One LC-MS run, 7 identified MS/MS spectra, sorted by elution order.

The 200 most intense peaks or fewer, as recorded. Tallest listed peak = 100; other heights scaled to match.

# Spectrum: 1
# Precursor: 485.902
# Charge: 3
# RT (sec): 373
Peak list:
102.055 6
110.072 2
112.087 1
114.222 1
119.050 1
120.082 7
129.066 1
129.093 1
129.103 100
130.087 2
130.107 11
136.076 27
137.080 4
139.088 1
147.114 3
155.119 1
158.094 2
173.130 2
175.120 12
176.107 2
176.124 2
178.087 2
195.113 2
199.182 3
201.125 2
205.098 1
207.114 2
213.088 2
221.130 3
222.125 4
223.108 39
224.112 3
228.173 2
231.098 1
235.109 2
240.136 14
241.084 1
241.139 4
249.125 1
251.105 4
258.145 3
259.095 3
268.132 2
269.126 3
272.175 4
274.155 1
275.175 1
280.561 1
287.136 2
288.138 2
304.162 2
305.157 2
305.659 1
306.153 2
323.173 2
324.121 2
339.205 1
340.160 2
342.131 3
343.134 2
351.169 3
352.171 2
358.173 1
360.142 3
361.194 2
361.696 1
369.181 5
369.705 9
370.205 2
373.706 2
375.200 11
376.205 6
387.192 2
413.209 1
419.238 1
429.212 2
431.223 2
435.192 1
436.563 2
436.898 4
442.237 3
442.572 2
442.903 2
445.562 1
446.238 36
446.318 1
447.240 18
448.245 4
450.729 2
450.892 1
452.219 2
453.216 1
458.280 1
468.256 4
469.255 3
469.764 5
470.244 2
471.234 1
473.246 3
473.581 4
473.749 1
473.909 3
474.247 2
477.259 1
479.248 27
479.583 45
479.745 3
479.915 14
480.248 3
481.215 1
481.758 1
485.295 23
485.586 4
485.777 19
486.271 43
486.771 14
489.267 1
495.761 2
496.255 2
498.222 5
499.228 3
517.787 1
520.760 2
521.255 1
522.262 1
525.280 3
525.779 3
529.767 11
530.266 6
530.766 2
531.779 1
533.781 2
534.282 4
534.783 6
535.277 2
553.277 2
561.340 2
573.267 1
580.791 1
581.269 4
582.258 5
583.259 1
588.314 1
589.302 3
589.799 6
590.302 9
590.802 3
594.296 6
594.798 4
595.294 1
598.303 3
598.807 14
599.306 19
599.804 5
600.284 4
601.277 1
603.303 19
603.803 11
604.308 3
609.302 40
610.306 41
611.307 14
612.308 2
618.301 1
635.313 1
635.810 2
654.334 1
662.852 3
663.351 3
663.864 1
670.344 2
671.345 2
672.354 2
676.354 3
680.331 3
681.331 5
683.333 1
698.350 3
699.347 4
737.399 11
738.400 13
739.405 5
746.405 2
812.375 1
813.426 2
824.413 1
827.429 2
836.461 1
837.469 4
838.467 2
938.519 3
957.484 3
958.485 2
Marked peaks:
- y1 +K, 147.11
- y2 +Q, 275.18
- y5 +GKT, 561.34
- y7 +HD, 813.43
- y8++ +S, 450.73
- y9 +G, 957.48
- y9++, 479.25
- y10++ +T, 529.77
- y11++ +F, 603.30
- b2 +SY, 251.11
- y1-H2O, 129.10
- y1-NH3, 130.09
- y2-NH3, 258.15
- y9-H2O++, 470.24
- y10-H2O++, 520.76
- y10-NH3++, 521.26
- y11-H2O++, 594.30
- b4-H2O, 481.22
- b11-H2O++, 582.26
- a2, 223.11
- imm. H, 110.07
- imm. F, 120.08
- imm. Y, 136.08
- y1-H2O isotope, 130.11
- imm. Y isotope, 137.08
- a2 isotope, 224.11
- y10++ isotope, 530.27
- y10++ 2nd isotope, 530.77
- y11-H2O++ isotope, 594.80
- y11-H2O++ 2nd isotope, 595.29
- y11++ isotope, 603.80
- y11++ 2nd isotope, 604.31
- y9 isotope, 958.49
Putative peptide: SYFTGSHDGKTQK (99%)
Intensity explained: 30%
Backbone bonds with an ion: 8 of 12
Taxon: Acididesulfobacillus acetoxydans
Precursor neutral mass: 1454.684 Da

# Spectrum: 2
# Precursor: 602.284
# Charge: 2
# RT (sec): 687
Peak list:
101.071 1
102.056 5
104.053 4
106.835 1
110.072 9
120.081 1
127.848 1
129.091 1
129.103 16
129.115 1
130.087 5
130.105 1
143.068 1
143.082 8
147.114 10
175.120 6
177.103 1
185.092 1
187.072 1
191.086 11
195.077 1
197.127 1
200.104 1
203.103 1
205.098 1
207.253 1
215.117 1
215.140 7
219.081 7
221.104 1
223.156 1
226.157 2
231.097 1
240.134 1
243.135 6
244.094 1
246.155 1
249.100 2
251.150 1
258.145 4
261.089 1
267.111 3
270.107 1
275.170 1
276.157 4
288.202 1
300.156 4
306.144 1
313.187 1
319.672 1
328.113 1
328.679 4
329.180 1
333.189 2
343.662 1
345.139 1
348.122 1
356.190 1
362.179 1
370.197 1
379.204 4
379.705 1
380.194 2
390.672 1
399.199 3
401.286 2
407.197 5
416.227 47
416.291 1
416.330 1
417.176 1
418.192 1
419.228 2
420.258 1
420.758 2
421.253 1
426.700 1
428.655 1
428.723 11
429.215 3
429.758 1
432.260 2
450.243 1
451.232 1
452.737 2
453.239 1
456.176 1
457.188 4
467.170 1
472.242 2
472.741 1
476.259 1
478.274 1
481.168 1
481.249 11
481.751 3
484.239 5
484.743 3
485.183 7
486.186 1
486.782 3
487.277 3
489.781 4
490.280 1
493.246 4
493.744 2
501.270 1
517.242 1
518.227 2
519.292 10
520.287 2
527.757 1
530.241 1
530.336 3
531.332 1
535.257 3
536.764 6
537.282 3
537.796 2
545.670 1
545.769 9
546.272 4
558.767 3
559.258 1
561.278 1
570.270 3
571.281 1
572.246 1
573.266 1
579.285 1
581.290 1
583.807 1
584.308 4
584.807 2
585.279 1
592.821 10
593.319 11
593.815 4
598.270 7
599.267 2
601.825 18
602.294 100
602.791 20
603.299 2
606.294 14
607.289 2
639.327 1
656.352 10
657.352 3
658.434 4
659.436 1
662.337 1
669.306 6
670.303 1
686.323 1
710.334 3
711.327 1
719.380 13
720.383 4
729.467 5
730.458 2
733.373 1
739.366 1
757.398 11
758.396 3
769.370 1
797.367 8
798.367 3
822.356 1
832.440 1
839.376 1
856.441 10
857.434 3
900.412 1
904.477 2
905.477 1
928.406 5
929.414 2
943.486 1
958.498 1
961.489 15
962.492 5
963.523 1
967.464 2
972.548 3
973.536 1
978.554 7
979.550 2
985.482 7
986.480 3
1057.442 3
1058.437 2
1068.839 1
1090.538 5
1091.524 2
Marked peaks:
- y1 +K, 147.11
- y2 +E, 276.16
- y3 +M, 407.20
- y4 +Q, 535.26
- y5 +A, 606.29
- y6 +L, 719.38
- y7 +H, 856.44
- y7++, 428.72
- y8 +E, 985.48
- y8++, 493.25
- y9++ +M, 558.77
- b2 +SM, 219.08
- b3 +E, 348.12
- b4 +H, 485.18
- b5 +L, 598.27
- b6 +A, 669.31
- b7 +Q, 797.37
- b8 +M, 928.41
- b9 +E, 1057.44
- y1-H2O, 129.10
- y1-NH3, 130.09
- y2-H2O, 258.15
- y4-H2O, 517.24
- y4-NH3, 518.23
- y8-H2O, 967.46
- y8-H2O++, 484.24
- b4-H2O, 467.17
- b7-NH3++, 390.67
- a2, 191.09
- a4, 457.19
- a5, 570.27
- a7, 769.37
- a8, 900.41
- internal LAQ, 313.19
- internal EHL, 380.19
- internal EHLA, 451.23
- imm. Q, 101.07
- imm. E, 102.06
- imm. M, 104.05
- imm. H, 110.07
- y1-H2O isotope, 130.11
- y8-H2O++ isotope, 484.74
- b4 isotope, 486.19
- y8++ isotope, 493.74
- y6 isotope, 720.38
- b7 isotope, 798.37
- b8 isotope, 929.41
- y8 isotope, 986.48
- b9 isotope, 1058.44
Putative peptide: SMEHLAQMEK (99%)
Intensity explained: 31%
Backbone bonds with an ion: 9 of 9
Taxon: Acididesulfobacillus acetoxydans
Precursor neutral mass: 1202.553 Da
Likely also present: IEGFTHSVSAR, 2+, precursor 602.31. Ions: y1 175.12, b2 243.14, y2 246.16, b3 300.16, y3 333.19, y4 432.26, y5 519.29, y6 656.35, y7 757.40, y9 961.49, y10 1090.54

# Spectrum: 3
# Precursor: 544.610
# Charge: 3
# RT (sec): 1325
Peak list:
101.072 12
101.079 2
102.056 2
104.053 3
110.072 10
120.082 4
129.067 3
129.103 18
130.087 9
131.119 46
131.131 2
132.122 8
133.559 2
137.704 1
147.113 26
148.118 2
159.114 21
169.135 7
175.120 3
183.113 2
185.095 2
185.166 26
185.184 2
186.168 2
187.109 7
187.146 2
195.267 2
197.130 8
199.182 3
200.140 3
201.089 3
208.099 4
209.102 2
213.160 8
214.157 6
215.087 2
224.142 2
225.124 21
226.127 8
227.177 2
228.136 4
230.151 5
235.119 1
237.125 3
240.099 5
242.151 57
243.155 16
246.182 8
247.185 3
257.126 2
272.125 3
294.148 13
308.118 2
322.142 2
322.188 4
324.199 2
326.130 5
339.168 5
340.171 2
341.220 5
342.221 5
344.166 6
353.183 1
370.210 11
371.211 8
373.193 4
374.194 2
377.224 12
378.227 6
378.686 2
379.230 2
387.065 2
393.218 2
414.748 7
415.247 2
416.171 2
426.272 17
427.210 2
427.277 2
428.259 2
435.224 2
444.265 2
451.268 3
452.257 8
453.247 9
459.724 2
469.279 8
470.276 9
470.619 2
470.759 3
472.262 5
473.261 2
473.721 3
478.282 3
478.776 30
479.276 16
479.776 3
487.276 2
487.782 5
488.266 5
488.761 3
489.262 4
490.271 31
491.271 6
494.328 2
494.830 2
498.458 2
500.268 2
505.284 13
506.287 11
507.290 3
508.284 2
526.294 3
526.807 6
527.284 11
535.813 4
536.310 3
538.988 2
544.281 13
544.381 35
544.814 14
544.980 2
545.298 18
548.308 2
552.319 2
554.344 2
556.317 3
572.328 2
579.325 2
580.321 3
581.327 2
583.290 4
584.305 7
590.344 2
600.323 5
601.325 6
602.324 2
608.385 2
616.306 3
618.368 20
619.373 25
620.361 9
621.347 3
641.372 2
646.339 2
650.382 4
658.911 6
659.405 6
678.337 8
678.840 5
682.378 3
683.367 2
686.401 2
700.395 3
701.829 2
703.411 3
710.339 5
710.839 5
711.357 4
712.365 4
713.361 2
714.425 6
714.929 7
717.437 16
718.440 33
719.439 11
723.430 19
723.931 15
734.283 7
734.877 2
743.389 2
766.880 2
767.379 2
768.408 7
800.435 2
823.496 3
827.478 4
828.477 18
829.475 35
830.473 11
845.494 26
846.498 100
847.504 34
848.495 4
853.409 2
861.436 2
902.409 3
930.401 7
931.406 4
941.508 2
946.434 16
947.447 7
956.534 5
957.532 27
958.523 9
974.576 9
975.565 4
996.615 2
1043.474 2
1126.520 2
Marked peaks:
- y1 +K, 147.11
- y2 +M(ox), 294.15
- y3 +V, 393.22
- y4 +P, 490.27
- y6 +PV, 686.40
- y7 +N, 800.44
- y10++ +HFM(ox), 616.31
- y12++ +GM, 710.34
- y13++ +I, 766.88
- b2 +VI, 213.16
- b8, 946.43
- b8++, 473.72
- b9 +P, 1043.47
- y1-H2O, 129.10
- y1-NH3, 130.09
- y2-CH4SO, 230.15
- y4-CH4SO, 426.27
- y4-H2O, 472.26
- y4-NH3++, 237.13
- y10-CH4SO++, 584.31
- y12-CH4SO++, 678.34
- y12-NH3++, 701.83
- y13-CH4SO++, 734.88
- a2, 185.17
- imm. M, 104.05
- imm. H, 110.07
- imm. F, 120.08
- y1 isotope, 148.12
- a2 isotope, 186.17
- y4-CH4SO isotope, 427.28
- y4-H2O isotope, 473.26
- y4 isotope, 491.27
- y12-CH4SO++ isotope, 678.84
- y12++ isotope, 710.84
- y13++ isotope, 767.38
Putative peptide: VIGMHFM(ox)NPVPVM(ox)K (85%)
Intensity explained: 18%
Backbone bonds with an ion: 10 of 13
Taxon: Acididesulfobacillus acetoxydans
Precursor neutral mass: 1630.808 Da
Likely also present: LQQVLQMVK, 2+, precursor 543.82. Ions: b2 242.15, y2 246.18, b3 370.21, y3 377.22, b4 469.28, y4 505.28, y5 618.37, y6 717.44, y7 845.49

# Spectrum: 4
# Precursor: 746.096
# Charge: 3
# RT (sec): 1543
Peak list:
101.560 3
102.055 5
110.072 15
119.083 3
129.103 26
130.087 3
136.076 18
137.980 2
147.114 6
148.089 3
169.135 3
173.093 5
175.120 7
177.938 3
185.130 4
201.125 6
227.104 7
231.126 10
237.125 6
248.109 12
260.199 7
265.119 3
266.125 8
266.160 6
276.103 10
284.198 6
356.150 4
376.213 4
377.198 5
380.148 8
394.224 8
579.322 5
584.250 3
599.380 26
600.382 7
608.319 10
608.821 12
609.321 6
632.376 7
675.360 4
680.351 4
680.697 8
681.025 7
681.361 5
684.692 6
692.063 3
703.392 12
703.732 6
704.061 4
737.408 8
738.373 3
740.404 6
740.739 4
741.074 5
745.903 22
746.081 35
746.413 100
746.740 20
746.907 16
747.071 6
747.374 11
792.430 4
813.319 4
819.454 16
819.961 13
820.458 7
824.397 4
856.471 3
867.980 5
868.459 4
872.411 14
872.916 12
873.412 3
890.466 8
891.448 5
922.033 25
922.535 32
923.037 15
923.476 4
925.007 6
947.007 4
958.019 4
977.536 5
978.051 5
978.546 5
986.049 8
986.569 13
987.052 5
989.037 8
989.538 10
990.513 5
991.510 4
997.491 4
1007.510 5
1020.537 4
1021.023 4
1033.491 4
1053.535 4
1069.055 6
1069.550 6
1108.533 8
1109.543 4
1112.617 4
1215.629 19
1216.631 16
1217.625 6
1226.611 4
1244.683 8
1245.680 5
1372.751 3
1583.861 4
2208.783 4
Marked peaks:
- y1 +K, 147.11
- y2 +L, 260.20
- y5 +PLE, 599.38
- y17++, 922.03
- y19+++ +HQ, 703.39
- b2 +KH, 266.16
- b3 +Q, 394.22
- b15++, 819.45
- b16++ +P, 867.98
- b18++ +LE, 989.04
- y1-H2O, 129.10
- y1-NH3, 130.09
- b3-H2O, 376.21
- b3-NH3, 377.20
- imm. E, 102.06
- imm. H, 110.07
- y5 isotope, 600.38
- y19+++ isotope, 703.73
- y19+++ 2nd isotope, 704.06
- b15++ isotope, 819.96
- b15++ 2nd isotope, 820.46
- y17++ isotope, 922.54
- y17++ 2nd isotope, 923.04
- b18++ isotope, 989.54
Putative peptide: KHQPVARPHSLLTGDPLELK (90%)
Intensity explained: 28%
Backbone bonds with an ion: 7 of 19
Taxon: Acididesulfobacillus acetoxydans
Precursor neutral mass: 2235.266 Da

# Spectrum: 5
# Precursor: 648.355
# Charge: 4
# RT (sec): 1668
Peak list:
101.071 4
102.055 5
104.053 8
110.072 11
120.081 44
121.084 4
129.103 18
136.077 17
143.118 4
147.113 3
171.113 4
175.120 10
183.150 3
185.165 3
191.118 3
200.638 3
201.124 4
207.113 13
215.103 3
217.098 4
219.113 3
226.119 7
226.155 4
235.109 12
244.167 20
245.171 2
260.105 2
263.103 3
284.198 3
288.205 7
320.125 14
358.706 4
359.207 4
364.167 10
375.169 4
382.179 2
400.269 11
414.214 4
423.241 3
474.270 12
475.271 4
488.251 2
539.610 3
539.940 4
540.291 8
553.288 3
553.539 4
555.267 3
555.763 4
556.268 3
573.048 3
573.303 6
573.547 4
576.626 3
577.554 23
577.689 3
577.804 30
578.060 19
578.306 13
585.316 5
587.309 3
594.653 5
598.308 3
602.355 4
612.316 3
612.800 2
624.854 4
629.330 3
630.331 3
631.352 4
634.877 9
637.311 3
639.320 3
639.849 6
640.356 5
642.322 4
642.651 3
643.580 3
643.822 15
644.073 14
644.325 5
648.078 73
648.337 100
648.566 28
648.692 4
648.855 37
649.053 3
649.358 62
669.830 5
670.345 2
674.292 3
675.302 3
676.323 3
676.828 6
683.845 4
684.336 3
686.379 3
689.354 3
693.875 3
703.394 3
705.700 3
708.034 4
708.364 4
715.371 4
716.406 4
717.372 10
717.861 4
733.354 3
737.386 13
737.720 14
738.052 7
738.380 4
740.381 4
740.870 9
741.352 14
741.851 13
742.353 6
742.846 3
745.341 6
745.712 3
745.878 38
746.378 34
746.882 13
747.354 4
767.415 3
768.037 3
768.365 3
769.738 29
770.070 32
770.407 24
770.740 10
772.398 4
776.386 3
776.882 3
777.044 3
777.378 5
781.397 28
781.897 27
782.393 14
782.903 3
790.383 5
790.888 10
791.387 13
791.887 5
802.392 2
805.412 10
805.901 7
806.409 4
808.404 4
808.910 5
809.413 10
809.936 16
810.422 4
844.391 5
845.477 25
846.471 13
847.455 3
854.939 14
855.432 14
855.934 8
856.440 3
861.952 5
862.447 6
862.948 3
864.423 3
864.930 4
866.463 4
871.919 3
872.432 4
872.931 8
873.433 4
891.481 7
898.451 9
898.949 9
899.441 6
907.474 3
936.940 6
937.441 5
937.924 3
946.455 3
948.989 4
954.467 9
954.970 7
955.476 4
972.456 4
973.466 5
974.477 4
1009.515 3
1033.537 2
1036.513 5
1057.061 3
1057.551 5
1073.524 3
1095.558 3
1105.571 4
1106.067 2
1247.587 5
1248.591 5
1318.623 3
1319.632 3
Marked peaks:
- y1 +R, 175.12
- y3 +PK, 400.27
- y3++, 200.64
- y11++, 669.83
- y14++ +GTI, 805.41
- y15++ +L, 861.95
- y20++, 1105.57
- y20+++, 737.39
- y21+++ +P, 769.74
- y21++++, 577.55
- b2 +LG, 171.11
- b3 +L, 284.20
- y5-H2O, 612.32
- y12-H2O++, 717.37
- y12-NH3++, 717.86
- a2, 143.12
- imm. E, 102.06
- imm. H, 110.07
- imm. Y, 136.08
- y21++++ isotope, 577.80
- y21++++ 2nd isotope, 578.06
- y21++++ 3rd isotope, 578.31
- y20+++ isotope, 737.72
- y20+++ 2nd isotope, 738.05
- y20+++ 3rd isotope, 738.38
- y21+++ isotope, 770.07
- y21+++ 2nd isotope, 770.41
- y21+++ 3rd isotope, 770.74
- y15++ isotope, 862.45
- y15++ 2nd isotope, 862.95
- y20++ isotope, 1106.07
Putative peptide: LGLPPGGYILGTIHRAENTDDPKR (90%)
Intensity explained: 20%
Backbone bonds with an ion: 8 of 23
Taxon: Acididesulfobacillus acetoxydans
Precursor neutral mass: 2589.391 Da
Likely also present: RAGEMEAVQHLEEVYENKGEIR, 4+, precursor 647.57. Ions: y2 288.21, b4 414.21, y4 474.27, b6 674.29, y6 716.41, b9 972.46

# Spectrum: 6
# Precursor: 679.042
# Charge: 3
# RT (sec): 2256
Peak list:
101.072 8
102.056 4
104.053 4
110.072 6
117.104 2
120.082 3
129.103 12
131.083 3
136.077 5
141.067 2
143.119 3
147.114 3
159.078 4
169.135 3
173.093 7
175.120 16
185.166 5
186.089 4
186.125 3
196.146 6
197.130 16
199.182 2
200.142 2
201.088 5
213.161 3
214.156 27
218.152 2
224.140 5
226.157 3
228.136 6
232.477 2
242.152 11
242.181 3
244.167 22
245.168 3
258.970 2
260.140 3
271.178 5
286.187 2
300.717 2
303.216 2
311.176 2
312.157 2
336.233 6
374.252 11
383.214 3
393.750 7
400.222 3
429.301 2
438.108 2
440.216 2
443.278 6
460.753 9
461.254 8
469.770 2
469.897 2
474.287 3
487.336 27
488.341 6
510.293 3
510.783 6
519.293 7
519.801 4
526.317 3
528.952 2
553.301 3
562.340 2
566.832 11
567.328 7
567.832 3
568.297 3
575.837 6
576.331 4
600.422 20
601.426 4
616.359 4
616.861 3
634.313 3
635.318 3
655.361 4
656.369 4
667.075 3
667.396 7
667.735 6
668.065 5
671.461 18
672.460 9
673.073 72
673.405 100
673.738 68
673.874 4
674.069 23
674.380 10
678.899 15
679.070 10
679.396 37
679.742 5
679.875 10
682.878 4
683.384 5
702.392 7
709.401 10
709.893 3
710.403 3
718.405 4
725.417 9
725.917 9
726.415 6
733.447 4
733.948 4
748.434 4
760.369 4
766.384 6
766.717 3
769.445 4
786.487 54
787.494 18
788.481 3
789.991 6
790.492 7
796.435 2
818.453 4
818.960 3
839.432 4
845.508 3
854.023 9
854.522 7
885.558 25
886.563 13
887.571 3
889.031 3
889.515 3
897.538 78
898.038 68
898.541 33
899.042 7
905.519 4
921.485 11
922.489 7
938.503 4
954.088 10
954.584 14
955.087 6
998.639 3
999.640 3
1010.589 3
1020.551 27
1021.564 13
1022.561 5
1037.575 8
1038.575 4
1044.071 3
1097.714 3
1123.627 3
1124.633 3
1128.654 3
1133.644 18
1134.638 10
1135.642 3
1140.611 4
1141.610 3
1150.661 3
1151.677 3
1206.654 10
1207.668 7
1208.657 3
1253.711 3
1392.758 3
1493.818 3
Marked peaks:
- y1 +K, 147.11
- y2 +P, 244.17
- y6, 702.39
- y10, 1140.61
- y11 +I, 1253.71
- y13++ +PV, 725.42
- y14++ +W, 818.45
- b3 +GGA, 186.09
- b5 +IT, 400.22
- y1-H2O, 129.10
- y2-H2O, 226.16
- b6-H2O, 568.30
- imm. H, 110.07
- imm. F, 120.08
- y2 isotope, 245.17
- y13++ isotope, 725.92
- y13++ 2nd isotope, 726.42
- y14++ isotope, 818.96
- y10 isotope, 1141.61
Putative peptide: GGAITWPVITSLHPVFDPK (90%)
Intensity explained: 7%
Backbone bonds with an ion: 8 of 18
Taxon: Acididesulfobacillus acetoxydans
Precursor neutral mass: 2034.104 Da
Likely also present: QLSQLRPDVLVDAILAKR, 3+, precursor 679.08. Ions: y1 175.12, b2 242.15, y2 303.22, y3 374.25, y4 487.34, y5 600.42, y6 671.46, y7 786.49, y8 885.56, y9 998.64, b9 1037.58, y10 1097.71, b10 1150.66

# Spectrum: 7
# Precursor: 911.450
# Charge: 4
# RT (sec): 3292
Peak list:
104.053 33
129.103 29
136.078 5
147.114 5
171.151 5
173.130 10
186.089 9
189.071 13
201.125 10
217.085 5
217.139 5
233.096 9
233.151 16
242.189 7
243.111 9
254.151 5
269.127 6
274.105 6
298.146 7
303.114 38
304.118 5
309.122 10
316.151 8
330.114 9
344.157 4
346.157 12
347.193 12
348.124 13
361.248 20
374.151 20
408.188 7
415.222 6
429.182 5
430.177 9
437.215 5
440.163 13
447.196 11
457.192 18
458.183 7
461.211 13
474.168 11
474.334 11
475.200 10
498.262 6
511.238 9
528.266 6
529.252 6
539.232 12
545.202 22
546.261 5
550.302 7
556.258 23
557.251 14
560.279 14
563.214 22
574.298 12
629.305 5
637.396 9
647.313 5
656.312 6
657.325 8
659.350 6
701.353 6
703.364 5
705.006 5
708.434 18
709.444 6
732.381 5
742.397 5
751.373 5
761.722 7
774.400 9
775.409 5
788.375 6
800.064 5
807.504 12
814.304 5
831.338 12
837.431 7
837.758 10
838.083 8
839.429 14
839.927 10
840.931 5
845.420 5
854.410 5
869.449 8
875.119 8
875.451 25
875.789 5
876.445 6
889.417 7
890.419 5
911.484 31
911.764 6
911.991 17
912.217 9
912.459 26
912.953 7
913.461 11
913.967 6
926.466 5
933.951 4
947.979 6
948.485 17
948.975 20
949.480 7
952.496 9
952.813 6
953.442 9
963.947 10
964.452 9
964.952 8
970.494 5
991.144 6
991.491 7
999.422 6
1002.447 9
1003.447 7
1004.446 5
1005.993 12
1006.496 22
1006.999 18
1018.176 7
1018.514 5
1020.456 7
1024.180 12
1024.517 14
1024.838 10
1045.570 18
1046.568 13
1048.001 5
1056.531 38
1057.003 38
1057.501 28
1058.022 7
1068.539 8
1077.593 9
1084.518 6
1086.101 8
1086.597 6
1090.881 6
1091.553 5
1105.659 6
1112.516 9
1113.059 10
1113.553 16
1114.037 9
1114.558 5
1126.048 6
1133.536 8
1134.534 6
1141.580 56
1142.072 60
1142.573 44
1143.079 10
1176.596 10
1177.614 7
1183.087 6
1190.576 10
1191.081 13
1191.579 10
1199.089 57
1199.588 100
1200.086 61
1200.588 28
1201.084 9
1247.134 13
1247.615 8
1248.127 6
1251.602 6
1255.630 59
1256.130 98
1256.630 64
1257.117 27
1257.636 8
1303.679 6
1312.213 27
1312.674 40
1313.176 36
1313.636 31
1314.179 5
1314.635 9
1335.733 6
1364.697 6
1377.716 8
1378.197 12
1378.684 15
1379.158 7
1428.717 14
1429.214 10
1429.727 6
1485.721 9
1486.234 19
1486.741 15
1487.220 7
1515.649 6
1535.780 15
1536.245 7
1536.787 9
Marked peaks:
- y1 +K, 147.11
- y3 +AE, 347.19
- y6 +ENI, 703.36
- y7 +A, 774.40
- y8 +T, 875.45
- y10 +GL, 1045.57
- y11 +M, 1176.60
- y12 +H, 1313.64
- y12++, 657.33
- y15++ +HNI, 839.43
- y17++ +AF, 948.49
- y18++ +D, 1005.99
- y19++ +T, 1056.53
- y20++ +L, 1113.06
- y21++ +G, 1141.58
- y22++ +D, 1199.09
- y23++ +I, 1255.63
- y23+++, 837.43
- y24+++ +I, 875.12
- y25++ +M, 1377.72
- y26+++ +T, 952.50
- y27++ +D, 1485.72
- b2 +MG, 189.07
- b3 +N, 303.11
- b4 +A, 374.15
- b5 +T, 475.20
- b8 +VVD, 788.38
- b9 +T, 889.42
- b10 +M, 1020.46
- b11 +I, 1133.54
- y1-H2O, 129.10
- y19-NH3++, 1048.00
- y22-NH3++, 1190.58
- y23-NH3++, 1247.13
- y24-NH3++, 1303.68
- b5-H2O, 457.19
- b6-H2O, 556.26
- b6-NH3, 557.25
- b7-NH3, 656.31
- b10-H2O, 1002.45
- a4, 346.16
- internal GNA, 243.11
- internal VDT, 316.15
- internal DTM-H2O, 330.11
- internal GNAT, 344.16
- internal DTM, 348.12
- internal TVVD, 415.22
- internal VDTM, 447.20
- internal DTMI, 461.21
- imm. M, 104.05
- b3 isotope, 304.12
- y7 isotope, 775.41
- y23+++ isotope, 837.76
- y15++ isotope, 839.93
- b9 isotope, 890.42
- b10-H2O isotope, 1003.45
- b10-H2O 2nd isotope, 1004.45
- y18++ isotope, 1006.50
- y18++ 2nd isotope, 1007.00
- y10 isotope, 1046.57
- y20++ isotope, 1113.55
- b11 isotope, 1134.53
- y22-NH3++ isotope, 1191.08
- y22-NH3++ 2nd isotope, 1191.58
- y22++ isotope, 1199.59
- y22++ 2nd isotope, 1200.09
- y22++ 3rd isotope, 1200.59
- y23++ isotope, 1256.13
- y23++ 2nd isotope, 1256.63
- y12 isotope, 1314.64
- y27++ isotope, 1486.23
- y27++ 2nd isotope, 1486.74
Putative peptide: MGNATVVDTMIIDGLTDAFHNIHMGLTAENIAEK (99%)
Intensity explained: 50%
Backbone bonds with an ion: 24 of 33
Taxon: Acididesulfobacillus acetoxydans
Precursor neutral mass: 3641.771 Da

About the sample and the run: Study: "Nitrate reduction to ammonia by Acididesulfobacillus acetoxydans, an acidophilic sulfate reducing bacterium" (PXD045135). Source species: Acididesulfobacillus acetoxydans. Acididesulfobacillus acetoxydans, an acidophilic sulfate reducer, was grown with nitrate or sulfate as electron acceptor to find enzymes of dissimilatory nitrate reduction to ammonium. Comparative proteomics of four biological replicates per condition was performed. The sample: strain: DSM 29876; material: cells; medium: anoxic basal medium with glycerol and yeast extract; time: mid-exponential phase; treatment: nitrate as electron acceptor (20 mM nitrate). Digestion protease: trypsin. Spectra were acquired by HCD fragmentation; the instrument was Orbitrap Exploris 480.